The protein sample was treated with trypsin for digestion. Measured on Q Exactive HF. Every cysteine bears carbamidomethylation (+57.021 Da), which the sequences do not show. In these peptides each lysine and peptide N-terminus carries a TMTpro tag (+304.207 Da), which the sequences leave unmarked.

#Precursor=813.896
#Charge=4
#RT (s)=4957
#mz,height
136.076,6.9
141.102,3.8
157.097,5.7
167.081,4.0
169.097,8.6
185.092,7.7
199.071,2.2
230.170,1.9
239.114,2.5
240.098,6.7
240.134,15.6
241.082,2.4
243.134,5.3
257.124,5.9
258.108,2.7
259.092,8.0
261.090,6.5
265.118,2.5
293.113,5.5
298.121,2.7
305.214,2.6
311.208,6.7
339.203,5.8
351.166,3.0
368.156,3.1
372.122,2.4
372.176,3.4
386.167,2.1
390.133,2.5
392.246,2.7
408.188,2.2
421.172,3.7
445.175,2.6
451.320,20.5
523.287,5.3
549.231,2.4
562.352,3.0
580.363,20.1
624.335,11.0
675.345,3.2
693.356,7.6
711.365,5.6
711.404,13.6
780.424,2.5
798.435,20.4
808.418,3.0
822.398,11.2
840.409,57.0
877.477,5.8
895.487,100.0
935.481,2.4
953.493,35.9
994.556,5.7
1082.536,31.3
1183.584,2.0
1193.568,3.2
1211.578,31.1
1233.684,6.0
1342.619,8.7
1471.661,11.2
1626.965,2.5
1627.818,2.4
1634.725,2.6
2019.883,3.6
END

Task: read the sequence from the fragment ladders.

The uncharged mass of the precursor at m/z 813.896 (4+) is 3251.555 Da.

y series, reading in from the C-terminus, initial value water plus a proton (19.018):
y1 451.320: +432.302 = K(+304.21)
y2 580.363: +129.043 = E
y3 711.404: +131.041 = M
y4 798.435: +87.031 = S
y5 895.487: +97.052 = P
y6 994.556: +99.069 = V
y? 1233.684: +239.128 = an unresolved gap
Step from the final y ion to the whole peptide (MH+): 2018.88 = an unresolved gap

Starting from a proton (1.007), the b series reads from the N-terminus:
b1 392.246: +391.239 = S with the terminal +304.21
b2 523.287: +131.041 = M
b3 624.335: +101.048 = T
b4 711.365: +87.030 = S
b5 840.409: +129.044 = E
b6 953.493: +113.084 = L/I
b7 1082.536: +129.043 = E
b8 1211.578: +129.042 = E
b9 1342.619: +131.041 = M
b10 1471.661: +129.042 = E
b11 1634.725: +163.064 = Y
b? 2019.883: +385.158 = an unresolved gap

These steps get as far as SMTSELEEMEY<gap 385.158><gap 239.128>VPSMEK, leaving the gaps open. L stands for leucine or isoleucine, which have the same mass.

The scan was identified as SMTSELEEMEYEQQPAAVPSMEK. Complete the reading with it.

EQQ accounts for the 385.158 gap (calc. 385.160).
PAA accounts for the 239.128 gap (calc. 239.127).
Total: 3251.553 Da calculated, 3251.555 Da from the precursor.

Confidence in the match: confident, 99%
Ion assignments:
451.32,y1
580.36,y2
711.40,y3
798.44,y4
895.49,y5
994.56,y6
1233.68,y9
392.25,b1
523.29,b2
624.34,b3
711.37,b4
840.41,b5
953.49,b6
1082.54,b7
1211.58,b8
1342.62,b9
1471.66,b10
1634.73,b11
2019.88,b14
562.35,y2-H2O
780.42,y4-H2O
877.48,y5-H2O
693.36,b4-H2O
822.40,b5-H2O
935.48,b6-H2O
1193.57,b8-H2O
1183.58,a8
141.10,internal-PA-CO
157.10,internal-PS-CO
167.08,internal-PS-H2O
169.10,internal-PA
185.09,internal-PS
240.10,internal-EQ-H2O
240.13,internal-PAA
241.08,internal-EE-H2O
243.13,internal-EL
257.12,internal-QQ
258.11,internal-EQ
259.09,internal-EE
261.09,internal-EM
265.12,internal-EY-CO
293.11,internal-EY
339.20,internal-PAAV
368.16,internal-EQQ-H2O
372.12,internal-EEM-H2O
372.18,internal-ELE
386.17,internal-EQQ
390.13,internal-EEM
421.17,internal-YEQ
445.18,internal-PSME
549.23,internal-YEQQ
136.08,imm(Y)
305.21,cleaved tag